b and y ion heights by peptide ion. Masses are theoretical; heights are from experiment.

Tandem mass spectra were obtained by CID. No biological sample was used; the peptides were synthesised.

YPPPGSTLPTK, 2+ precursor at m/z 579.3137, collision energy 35
248.160 -> I=0.003 "y2"
261.123 -> I=0.181 "b2"
345.213 -> I=0.031 "y3"
352.203 -> I=0.001 "y7^2"
358.176 -> I=0.026 "b3"
400.729 -> I=0.030 "y8^2"
449.256 -> I=1.000 "y9^2"
455.229 -> I=0.003 "b4"
458.297 -> I=0.004 "y4"
497.782 -> I=0.404 "y10^2"
512.250 -> I=0.001 "b5"
559.345 -> I=0.002 "y5"
599.282 -> I=0.001 "b6"
646.377 -> I=0.003 "y6"
700.330 -> I=0.002 "b7"
703.398 -> I=0.012 "y7"
800.451 -> I=0.102 "y8"
813.414 -> I=0.024 "b8"
897.504 -> I=0.847 "y9"
910.467 -> I=0.001 "b9"
994.557 -> I=0.006 "y10"
1011.515 -> I=0.009 "b10"

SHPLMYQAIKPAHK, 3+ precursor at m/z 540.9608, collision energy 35
178.108 -> I=0.004 "y3^2"
218.121 -> I=0.001 "b4^2"
225.098 -> I=0.241 "b2"
226.634 -> I=0.028 "y4^2"
283.641 -> I=0.002 "b5^2"
284.172 -> I=0.003 "y2"
290.682 -> I=0.001 "y5^2"
322.151 -> I=0.003 "b3"
347.224 -> I=0.003 "y6^2"
355.209 -> I=0.004 "y3"
365.173 -> I=0.002 "b6^2"
382.742 -> I=0.002 "y7^2"
429.202 -> I=0.010 "b7^2"
435.235 -> I=0.016 "b4"
452.262 -> I=0.023 "y4"
464.721 -> I=0.009 "b8^2"
521.263 -> I=0.013 "b9^2"
528.303 -> I=0.005 "y9^2"
566.276 -> I=0.010 "b5"
580.357 -> I=0.012 "y5"
585.310 -> I=0.007 "b10^2"
633.837 -> I=0.008 "b11^2"
650.366 -> I=0.013 "y11^2"
693.441 -> I=0.013 "y6"
698.892 -> I=1.000 "y12^2"
729.339 -> I=0.008 "b6"
737.885 -> I=0.052 "b13^2"
764.478 -> I=0.012 "y7"
767.422 -> I=0.002 "y13^2"
857.397 -> I=0.003 "b7"
892.536 -> I=0.003 "y8"
928.435 -> I=0.006 "b8"
1041.519 -> I=0.007 "b9"
1055.600 -> I=0.002 "y9"
1169.614 -> I=0.001 "b10"
1337.703 -> I=0.001 "b12"

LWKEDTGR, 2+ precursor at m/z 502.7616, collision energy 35
175.119 -> I=0.023 "y1"
232.140 -> I=0.008 "y2"
289.132 -> I=0.008 "y5^2"
300.171 -> I=0.356 "b2"
333.188 -> I=0.310 "y3"
353.180 -> I=0.562 "y6^2"
387.195 -> I=0.001 "b6^2"
428.266 -> I=0.046 "b3"
446.220 -> I=0.392 "y7^2"
448.215 -> I=0.153 "y4"
557.308 -> I=0.082 "b4"
577.258 -> I=0.615 "y5"
672.335 -> I=0.242 "b5"
705.353 -> I=1.000 "y6"
773.383 -> I=0.008 "b6"
830.404 -> I=0.016 "b7"
891.432 -> I=0.026 "y7"

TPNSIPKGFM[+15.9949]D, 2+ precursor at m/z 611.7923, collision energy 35
199.108 -> I=0.025 "b2"
281.080 -> I=0.044 "y2"
307.136 -> I=0.001 "y5^2"
313.151 -> I=0.013 "b3"
398.222 -> I=0.002 "b8^2"
400.183 -> I=0.048 "b4"
412.205 -> I=0.018 "y7^2"
428.149 -> I=0.008 "y3"
471.756 -> I=0.008 "b9^2"
485.170 -> I=0.080 "y4"
512.742 -> I=0.014 "y9^2"
513.267 -> I=0.308 "b5"
561.268 -> I=0.138 "y10^2"
710.318 -> I=1.000 "y6"
738.414 -> I=0.010 "b7"
795.436 -> I=0.008 "b8"
823.402 -> I=0.110 "y7"
910.434 -> I=0.087 "y8"
942.504 -> I=0.044 "b9"
1024.477 -> I=0.088 "y9"
1089.540 -> I=0.003 "b10"
1121.530 -> I=0.002 "y10"

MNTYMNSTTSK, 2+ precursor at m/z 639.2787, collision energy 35
234.145 -> I=0.038 "y2"
246.091 -> I=0.327 "b2"
262.140 -> I=0.003 "y5^2"
319.161 -> I=0.009 "y6^2"
335.193 -> I=0.090 "y3"
347.138 -> I=0.184 "b3"
384.681 -> I=0.004 "y7^2"
436.240 -> I=0.115 "y4"
466.213 -> I=0.033 "y8^2"
510.202 -> I=0.123 "b4"
516.737 -> I=0.077 "y9^2"
523.272 -> I=0.186 "y5"
573.758 -> I=0.161 "y10^2"
755.285 -> I=0.062 "b6"
768.356 -> I=0.811 "y7"
842.317 -> I=0.021 "b7"
931.419 -> I=0.664 "y8"
943.365 -> I=0.012 "b8"
1032.467 -> I=1.000 "y9"
1044.412 -> I=0.019 "b9"
1131.445 -> I=0.018 "b10"
1146.510 -> I=0.153 "y10"

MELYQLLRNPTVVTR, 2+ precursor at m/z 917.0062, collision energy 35
261.090 -> I=0.012 "b2"
276.167 -> I=0.010 "y2"
374.174 -> I=0.064 "b3"
375.235 -> I=0.044 "y3"
471.778 -> I=0.009 "y8^2"
474.303 -> I=0.024 "y4"
524.286 -> I=0.009 "b8^2"
528.320 -> I=0.008 "y9^2"
537.238 -> I=0.016 "b4"
575.351 -> I=0.017 "y5"
581.308 -> I=0.010 "b9^2"
584.862 -> I=0.029 "y10^2"
648.891 -> I=0.034 "y11^2"
665.296 -> I=0.025 "b5"
672.404 -> I=0.261 "y6"
680.358 -> I=0.019 "b11^2"
729.892 -> I=0.006 "b12^2"
730.423 -> I=0.039 "y12^2"
778.380 -> I=0.077 "b6"
779.427 -> I=0.017 "b13^2"
786.965 -> I=1.000 "y13^2"
829.950 -> I=0.004 "b14^2"
851.486 -> I=0.017 "y14^2"
891.464 -> I=0.023 "b7"
942.548 -> I=0.010 "y8"
1047.566 -> I=0.176 "b8"
1055.632 -> I=0.016 "y9"
1161.609 -> I=0.193 "b9"
1168.716 -> I=0.010 "y10"
1258.661 -> I=0.004 "b10"
1296.775 -> I=0.004 "y11"
1359.709 -> I=0.042 "b11"
1458.777 -> I=0.091 "b12"
1459.838 -> I=0.056 "y12"
1557.846 -> I=0.070 "b13"
1572.922 -> I=0.001 "y13"
1658.893 -> I=0.094 "b14"